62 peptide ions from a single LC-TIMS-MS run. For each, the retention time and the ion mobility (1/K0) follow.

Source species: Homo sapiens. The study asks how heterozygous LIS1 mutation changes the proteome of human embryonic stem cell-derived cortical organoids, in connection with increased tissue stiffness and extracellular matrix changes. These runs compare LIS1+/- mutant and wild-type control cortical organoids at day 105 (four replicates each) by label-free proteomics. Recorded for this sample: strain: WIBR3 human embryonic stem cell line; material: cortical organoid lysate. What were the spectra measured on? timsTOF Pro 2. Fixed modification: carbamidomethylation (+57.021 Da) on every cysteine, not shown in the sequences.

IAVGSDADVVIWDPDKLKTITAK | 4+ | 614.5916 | 64.1 min | 0.865
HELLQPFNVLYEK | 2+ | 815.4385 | 61.3 min | 1.037
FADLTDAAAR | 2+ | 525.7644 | 31.8 min | 0.808
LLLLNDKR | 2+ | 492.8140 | 27.7 min | 0.852
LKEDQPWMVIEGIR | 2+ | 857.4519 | 62.0 min | 1.055
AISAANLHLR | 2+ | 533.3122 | 27.3 min | 0.872
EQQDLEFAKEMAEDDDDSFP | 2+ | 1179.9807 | 66.5 min | 1.184
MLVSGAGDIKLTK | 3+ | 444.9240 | 39.0 min | 0.773
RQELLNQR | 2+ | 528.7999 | 7.7 min | 0.825
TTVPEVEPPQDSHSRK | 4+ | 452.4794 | 17.2 min | 0.738
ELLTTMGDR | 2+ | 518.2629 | 31.3 min | 0.842
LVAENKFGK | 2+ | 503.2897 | 10.9 min | 0.848
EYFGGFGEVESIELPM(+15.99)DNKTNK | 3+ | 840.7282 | 63.0 min | 0.951
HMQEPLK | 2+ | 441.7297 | 7.0 min | 0.817
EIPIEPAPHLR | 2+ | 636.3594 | 37.1 min | 0.935
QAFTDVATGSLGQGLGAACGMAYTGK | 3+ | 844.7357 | 64.4 min | 1.055
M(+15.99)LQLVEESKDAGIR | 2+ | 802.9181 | 35.6 min | 1.085
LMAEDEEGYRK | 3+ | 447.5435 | 13.4 min | 0.735
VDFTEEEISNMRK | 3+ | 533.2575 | 38.8 min | 0.806
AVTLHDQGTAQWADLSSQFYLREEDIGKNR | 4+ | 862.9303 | 61.4 min | 1.014
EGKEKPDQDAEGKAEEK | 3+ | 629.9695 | 3.5 min | 0.868
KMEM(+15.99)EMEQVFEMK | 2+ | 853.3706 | 50.1 min | 1.047
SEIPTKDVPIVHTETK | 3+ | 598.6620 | 31.0 min | 0.852
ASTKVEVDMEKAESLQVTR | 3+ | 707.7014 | 39.0 min | 0.918
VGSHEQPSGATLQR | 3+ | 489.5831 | 9.8 min | 0.710
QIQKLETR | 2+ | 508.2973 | 6.5 min | 0.847
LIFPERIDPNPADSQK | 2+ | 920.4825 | 50.1 min | 1.072
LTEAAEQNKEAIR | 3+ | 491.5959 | 11.4 min | 0.774
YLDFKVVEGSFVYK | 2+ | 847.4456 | 64.4 min | 1.054
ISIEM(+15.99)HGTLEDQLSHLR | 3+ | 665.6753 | 49.6 min | 0.883
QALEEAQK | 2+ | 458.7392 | 5.3 min | 0.784
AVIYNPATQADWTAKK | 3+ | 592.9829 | 40.2 min | 0.862
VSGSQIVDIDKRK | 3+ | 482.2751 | 17.4 min | 0.746
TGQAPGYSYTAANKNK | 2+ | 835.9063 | 10.7 min | 1.058
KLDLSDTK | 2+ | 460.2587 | 9.6 min | 0.792
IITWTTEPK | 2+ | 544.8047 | 36.3 min | 0.869
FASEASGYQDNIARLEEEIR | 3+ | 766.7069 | 60.3 min | 0.893
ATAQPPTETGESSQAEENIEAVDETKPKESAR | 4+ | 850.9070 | 34.6 min | 0.980
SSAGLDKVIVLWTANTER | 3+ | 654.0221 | 66.1 min | 0.899
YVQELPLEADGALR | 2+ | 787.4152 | 55.6 min | 0.998
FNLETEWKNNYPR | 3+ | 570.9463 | 47.3 min | 0.774
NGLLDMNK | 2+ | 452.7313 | 29.9 min | 0.772
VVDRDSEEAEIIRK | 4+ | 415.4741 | 18.5 min | 0.709
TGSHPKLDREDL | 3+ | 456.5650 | 15.2 min | 0.708
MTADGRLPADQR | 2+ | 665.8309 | 13.8 min | 0.926
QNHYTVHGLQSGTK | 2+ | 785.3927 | 10.0 min | 1.017
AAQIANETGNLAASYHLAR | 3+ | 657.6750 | 43.7 min | 0.918
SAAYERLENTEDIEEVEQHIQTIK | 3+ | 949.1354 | 59.1 min | 1.076
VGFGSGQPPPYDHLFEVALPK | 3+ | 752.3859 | 71.4 min | 0.887
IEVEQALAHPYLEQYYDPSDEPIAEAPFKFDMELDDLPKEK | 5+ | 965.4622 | 89.3 min | 1.067
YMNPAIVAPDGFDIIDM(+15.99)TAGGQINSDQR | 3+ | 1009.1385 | 78.5 min | 0.998
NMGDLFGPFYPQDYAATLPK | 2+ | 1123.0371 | 84.3 min | 1.192
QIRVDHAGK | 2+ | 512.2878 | 2.6 min | 0.811
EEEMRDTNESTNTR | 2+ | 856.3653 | 6.9 min | 0.994
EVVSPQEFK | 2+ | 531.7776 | 28.5 min | 0.841
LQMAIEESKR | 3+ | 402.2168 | 18.0 min | 0.712
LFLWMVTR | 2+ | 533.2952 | 70.2 min | 0.814
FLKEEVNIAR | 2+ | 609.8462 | 31.1 min | 0.912
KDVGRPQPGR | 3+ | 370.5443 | 1.9 min | 0.708
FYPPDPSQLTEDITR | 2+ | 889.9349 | 64.3 min | 1.056
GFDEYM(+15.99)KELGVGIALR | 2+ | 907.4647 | 60.4 min | 1.096
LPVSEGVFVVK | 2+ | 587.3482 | 52.6 min | 0.879